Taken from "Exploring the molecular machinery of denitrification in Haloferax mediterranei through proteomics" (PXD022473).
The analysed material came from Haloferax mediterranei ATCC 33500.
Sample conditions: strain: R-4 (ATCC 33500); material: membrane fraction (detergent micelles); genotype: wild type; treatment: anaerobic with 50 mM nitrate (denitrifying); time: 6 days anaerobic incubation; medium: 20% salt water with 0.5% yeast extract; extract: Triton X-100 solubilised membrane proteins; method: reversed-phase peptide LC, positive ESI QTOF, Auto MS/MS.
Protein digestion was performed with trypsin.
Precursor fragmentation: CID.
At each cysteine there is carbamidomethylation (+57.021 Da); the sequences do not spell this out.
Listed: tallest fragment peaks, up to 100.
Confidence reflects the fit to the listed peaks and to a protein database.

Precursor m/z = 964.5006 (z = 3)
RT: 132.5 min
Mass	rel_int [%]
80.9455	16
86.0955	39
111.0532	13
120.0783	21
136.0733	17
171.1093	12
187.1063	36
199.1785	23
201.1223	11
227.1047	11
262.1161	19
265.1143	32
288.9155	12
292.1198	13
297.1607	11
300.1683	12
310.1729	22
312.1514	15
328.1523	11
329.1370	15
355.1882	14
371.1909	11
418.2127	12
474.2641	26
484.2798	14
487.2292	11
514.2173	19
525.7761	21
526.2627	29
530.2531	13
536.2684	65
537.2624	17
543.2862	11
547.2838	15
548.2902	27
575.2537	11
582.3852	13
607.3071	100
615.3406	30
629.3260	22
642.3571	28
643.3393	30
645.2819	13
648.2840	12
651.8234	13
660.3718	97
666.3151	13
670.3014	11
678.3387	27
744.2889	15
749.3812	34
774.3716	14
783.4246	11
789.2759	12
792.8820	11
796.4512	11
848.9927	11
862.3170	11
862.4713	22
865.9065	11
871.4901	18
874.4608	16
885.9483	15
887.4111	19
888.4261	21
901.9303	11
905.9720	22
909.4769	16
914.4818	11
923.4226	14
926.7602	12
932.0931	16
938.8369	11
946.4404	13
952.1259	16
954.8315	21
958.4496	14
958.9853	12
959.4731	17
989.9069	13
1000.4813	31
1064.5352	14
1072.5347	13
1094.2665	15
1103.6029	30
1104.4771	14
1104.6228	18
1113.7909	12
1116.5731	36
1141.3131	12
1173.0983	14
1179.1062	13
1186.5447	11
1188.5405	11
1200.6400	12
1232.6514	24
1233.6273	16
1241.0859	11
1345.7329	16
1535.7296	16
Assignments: 607.3071 is y5+; 660.3718 is b6+; 536.2684 is y4+; 86.0955 is imm. L/I; 187.1063 is b2+; 1116.5731 is y21++; 749.3812 is y7+; 643.3393 is b6-NH3+; 1103.6029 is y11+; 642.3571 is b6-H2O+; 678.3387 is y6+; 1232.6514 is y12+; 310.1729 is y2+; 862.4713 is y8+; 905.9720 is y17-NH3++; 120.0783 is imm. F; 136.0733 is imm. Y; 1345.7329 is y13+; 547.2838 is b5+; 1064.5352 is b10+; 1173.0983 is y22++; 530.2531 is b5-NH3+; 914.4818 is y17++; 371.1909 is internal AIEG
Ranked matches:
1. SVVFNIPGSYPWQAIEGAIIAAAPEYK	99%
Elemental formula: C137H203N31O38
Precursor error: -3.6 ppm
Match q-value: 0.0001
Organism: Haloferax mediterranei